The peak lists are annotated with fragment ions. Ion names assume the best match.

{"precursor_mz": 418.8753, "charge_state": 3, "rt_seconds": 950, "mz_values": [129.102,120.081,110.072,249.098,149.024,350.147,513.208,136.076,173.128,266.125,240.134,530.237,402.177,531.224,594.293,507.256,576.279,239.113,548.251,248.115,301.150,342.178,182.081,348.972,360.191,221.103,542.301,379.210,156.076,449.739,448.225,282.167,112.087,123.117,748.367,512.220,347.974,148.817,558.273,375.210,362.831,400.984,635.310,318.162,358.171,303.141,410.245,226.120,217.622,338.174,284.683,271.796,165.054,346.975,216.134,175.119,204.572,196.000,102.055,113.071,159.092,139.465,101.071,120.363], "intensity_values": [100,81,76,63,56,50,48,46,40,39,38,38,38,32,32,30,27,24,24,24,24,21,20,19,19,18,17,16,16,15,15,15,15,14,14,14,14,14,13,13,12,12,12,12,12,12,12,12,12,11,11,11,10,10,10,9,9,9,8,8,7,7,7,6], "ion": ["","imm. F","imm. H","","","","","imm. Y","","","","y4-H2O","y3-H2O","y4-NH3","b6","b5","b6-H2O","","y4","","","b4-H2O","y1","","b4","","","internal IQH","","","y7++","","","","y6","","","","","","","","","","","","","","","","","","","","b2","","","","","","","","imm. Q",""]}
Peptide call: SKGSFSIQHTY (99%)
Modified residues: none
Intensity explained: 37%
Bond coverage: 6 of 10
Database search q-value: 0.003
From protein: Semenogelin-2 (SEMG2, Q02383)
Taxon: Homo sapiens
Measured neutral mass: 1253.604 Da
Peptide ends: one end was not made by the enzyme

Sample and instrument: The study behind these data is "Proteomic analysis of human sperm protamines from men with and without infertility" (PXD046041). Taxon: Homo sapiens. Hypotonic sperm lysis, reduction/alkylation, HCl acid extraction and TCA precipitation of protamines; SDS-PAGE protamine 1/2 bands digested with trypsin, chymotrypsin or elastase; nanoLC C18 30 min gradient, Orbitrap Fusion Lumos data-dependent MS/MS. Experimental condition: material: sperm; extract: acid-extracted protamines, gel bands of protamine 1 and 2. Digestion protease: chymotrypsin. The peptides were measured on Orbitrap Fusion Lumos.